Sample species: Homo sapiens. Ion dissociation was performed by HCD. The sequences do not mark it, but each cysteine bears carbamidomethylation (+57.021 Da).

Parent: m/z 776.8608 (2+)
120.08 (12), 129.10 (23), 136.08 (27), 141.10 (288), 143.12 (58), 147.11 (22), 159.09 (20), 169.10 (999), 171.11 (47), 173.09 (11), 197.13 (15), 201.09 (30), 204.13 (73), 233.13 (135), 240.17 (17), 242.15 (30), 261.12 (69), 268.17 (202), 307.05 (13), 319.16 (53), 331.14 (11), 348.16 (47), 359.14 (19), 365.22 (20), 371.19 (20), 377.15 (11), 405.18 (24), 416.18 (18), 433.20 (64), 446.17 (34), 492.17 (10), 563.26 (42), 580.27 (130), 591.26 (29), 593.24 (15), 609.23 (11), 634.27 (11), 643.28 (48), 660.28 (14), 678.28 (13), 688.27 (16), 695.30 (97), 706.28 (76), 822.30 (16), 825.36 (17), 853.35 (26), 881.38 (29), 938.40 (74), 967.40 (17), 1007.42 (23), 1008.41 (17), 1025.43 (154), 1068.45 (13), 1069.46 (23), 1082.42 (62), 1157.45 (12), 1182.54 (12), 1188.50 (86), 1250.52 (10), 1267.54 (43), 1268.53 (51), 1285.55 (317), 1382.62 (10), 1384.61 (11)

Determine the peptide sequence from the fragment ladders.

At charge 2+, a precursor m/z of 776.8608 gives a neutral mass of 1551.707 Da.

y series, C-terminal residue first, counted from water plus a proton (19.018):
y1 147.11: +128.09 = K
y2 204.13: +57.02 = G
y3 319.16: +115.03 = D
y4 433.20: +114.04 = N
y5 580.27: +147.07 = F
y6 695.30: +115.03 = D
y7 881.38: +186.08 = W
y8 938.40: +57.02 = G
y9 1025.43: +87.03 = S
y10 1188.50: +163.07 = Y
y11 1285.55: +97.05 = P
y12 1384.61: +99.06 = V
How far from the last y ion to MH+? 168.10 = a gap (could be A + P, in either order)

b series from the N-terminal end, starting value H+ (1.007):
b2 169.10: +168.09 = a gap (could be A + P, in either order)
b3 268.17: +99.07 = V
b4 365.22: +97.05 = P

Reading, N- to C-terminus: <168.09>VPYSGWDFNDGK (unresolved stretches are given as masses).

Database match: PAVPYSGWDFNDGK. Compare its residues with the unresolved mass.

The gap of 168.09 is PA, calculated 168.090.
The whole peptide comes to 1551.699 Da, against 1551.707 measured.

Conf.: near certain, 99%
Annotation: {"120.08": "imm F", "129.10": "y1-H2O", "136.08": "imm Y", "141.10": "a2", "143.12": "int. AV-CO", "147.11": "y1", "159.09": "imm W", "169.10": "b2", "171.11": "int. AV", "197.13": "int. VP", "204.13": "y2", "233.13": "int. PY-CO", "240.17": "a3", "261.12": "int. PY", "268.17": "b3", "319.16": "y3", "331.14": "int. SGW", "348.16": "int. PYS", "359.14": "int. GWD", "365.22": "b4", "377.15": "int. DFN", "405.18": "int. PYSG", "416.18": "y4-NH3", "433.20": "y4", "446.17": "int. SGWD", "492.17": "int. DFND", "580.27": "y5", "591.26": "int. PYSGW", "634.27": "y11-H2O^2", "643.28": "y11^2", "695.30": "y6", "706.28": "int. PYSGWD", "881.38": "y7", "938.40": "y8", "1007.42": "y9-H2O", "1008.41": "y9-NH3", "1025.43": "y9", "1188.50": "y10", "1267.54": "y11-H2O", "1268.53": "y11-NH3", "1285.55": "y11", "1384.61": "y12"}